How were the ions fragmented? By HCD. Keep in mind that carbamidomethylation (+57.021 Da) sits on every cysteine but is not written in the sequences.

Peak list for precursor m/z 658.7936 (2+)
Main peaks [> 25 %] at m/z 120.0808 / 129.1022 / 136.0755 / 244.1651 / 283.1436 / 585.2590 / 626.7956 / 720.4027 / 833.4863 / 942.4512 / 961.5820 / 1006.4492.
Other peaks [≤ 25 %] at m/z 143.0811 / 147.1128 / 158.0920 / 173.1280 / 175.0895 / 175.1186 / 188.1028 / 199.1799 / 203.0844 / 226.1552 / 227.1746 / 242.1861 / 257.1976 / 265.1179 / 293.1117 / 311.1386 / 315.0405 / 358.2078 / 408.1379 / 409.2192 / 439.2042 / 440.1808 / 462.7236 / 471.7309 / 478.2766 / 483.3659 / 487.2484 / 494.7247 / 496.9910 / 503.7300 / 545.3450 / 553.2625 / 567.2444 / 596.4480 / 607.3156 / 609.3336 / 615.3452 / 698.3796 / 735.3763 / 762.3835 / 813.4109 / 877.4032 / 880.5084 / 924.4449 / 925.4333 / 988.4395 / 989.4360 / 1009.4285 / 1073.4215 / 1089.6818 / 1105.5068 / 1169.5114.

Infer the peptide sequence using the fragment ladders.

The precursor at m/z 658.7936 with charge 2+ has a neutral mass of 1315.573 Da.

y ions in order from the C-terminus, measured from water plus a proton (19.018):
y1 147.1128: +128.0950 = K
y2 244.1651: +97.0523 = P
y3 358.2078: +114.0427 = N
y4 487.2484: +129.0406 = E
y5 615.3452: +128.0968 = K
y6 762.3835: +147.0383 = M(+15.99)
y7 877.4032: +115.0197 = D
y8 1006.4492: +129.0460 = E
y9 1169.5114: +163.0622 = Y
From the last y ion to the intact peptide (MH+): 147.07 = F

Starting from a proton (1.007), the b series reads from the N-terminus:
b2 311.1386: +310.1313 = a gap, perhaps F + Y
b3 440.1808: +129.0422 = E
b? 1073.4215: +633.2407 = residues left unassigned
Going from the last b ion to the whole peptide (MH+ minus water): 225.15 = a gap, perhaps K + P

Peptide match FYEDM[Oxidation]KENPK; calc. mass 1315.575 Da.

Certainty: confident, 99%
Assigned peaks: 147.11 y1, 244.17 y2, 358.21 y3, 487.25 y4, 615.35 y5, 762.38 y6, 877.40 y7, 439.20 y7^2+, 1006.45 y8, 503.73 y8^2+, 1169.51 y9, 585.26 y9^2+, 311.14 b2, 440.18 b3, 1073.42 b8, 129.10 y1-H2O, 226.16 y2-H2O, 698.38 y6-CH4SO, 813.41 y7-CH4SO, 942.45 y8-CH4SO, 988.44 y8-H2O, 471.73 y8-CH4SO^2+, 494.72 y8-H2O^2+, 1105.51 y9-CH4SO, 553.26 y9-CH4SO^2+, 1009.43 b8-CH4SO, 283.14 a2, 626.80 precursor-CH4SO^2+, 265.12 internal YE-CO, 293.11 internal YE, 408.14 internal YED, 120.08 immonium F, 136.08 immonium Y, 989.44 y8-H2O iso1